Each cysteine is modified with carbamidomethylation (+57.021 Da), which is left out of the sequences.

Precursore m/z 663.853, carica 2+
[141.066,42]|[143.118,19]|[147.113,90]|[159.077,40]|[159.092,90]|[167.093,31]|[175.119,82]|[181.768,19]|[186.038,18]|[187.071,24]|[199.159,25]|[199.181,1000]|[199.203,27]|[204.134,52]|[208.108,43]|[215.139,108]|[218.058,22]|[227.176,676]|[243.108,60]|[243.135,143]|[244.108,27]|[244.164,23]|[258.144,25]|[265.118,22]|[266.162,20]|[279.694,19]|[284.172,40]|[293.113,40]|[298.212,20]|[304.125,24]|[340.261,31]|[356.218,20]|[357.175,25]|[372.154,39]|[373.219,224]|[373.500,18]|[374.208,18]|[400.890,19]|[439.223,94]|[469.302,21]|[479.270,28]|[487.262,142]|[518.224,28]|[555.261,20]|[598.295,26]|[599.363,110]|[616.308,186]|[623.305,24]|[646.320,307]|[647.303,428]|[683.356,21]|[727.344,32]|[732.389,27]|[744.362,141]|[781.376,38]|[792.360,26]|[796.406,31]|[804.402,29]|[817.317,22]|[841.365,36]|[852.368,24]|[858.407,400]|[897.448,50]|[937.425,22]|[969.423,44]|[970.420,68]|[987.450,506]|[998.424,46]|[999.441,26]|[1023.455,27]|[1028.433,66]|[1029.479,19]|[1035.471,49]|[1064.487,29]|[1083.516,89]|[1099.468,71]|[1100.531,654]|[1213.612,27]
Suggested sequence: LIIENQENPRT
Confidence: 0.99
Calculated mass: 1325.6939 Da | Bond coverage: 8 of 10 | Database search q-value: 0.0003 | From protein: LYR motif containing 4 (Lyrm4, D3ZYM7) | Residues: 81-91 | Precursor neutral mass: 1325.691 Da
Ions assigned: 199.181 a2+ | 215.139 internal-IE-CO | 227.176 b2+ | 243.108 internal-NQ | 243.135 internal-IE | 340.261 b3+ | 356.218 internal-IIE | 357.175 internal-IEN | 372.154 internal-ENQ | 373.219 y3+ | 469.302 b4+ | 487.262 y4+ | 598.295 y5-H2O+ | 616.308 y5+ | 727.344 y6-NH3+ | 744.362 y6+ | 858.407 y7+ | 970.420 y8-NH3+ | 987.450 y8+ | 1083.516 y9-NH3+ | 1100.531 y9+ | 1213.612 y10+

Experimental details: The sample analysed here came from Rattus norvegicus. Recorded for this sample: strain: Sprague-Dawley; material: liver; treatment: none (standard diet alone); dose: 0 mg/kg body weight; medium: standard diet; time: 12 weeks. Proteolysis: trypsin. Acquisition details: instrument Q Exactive, fragmentation HCD.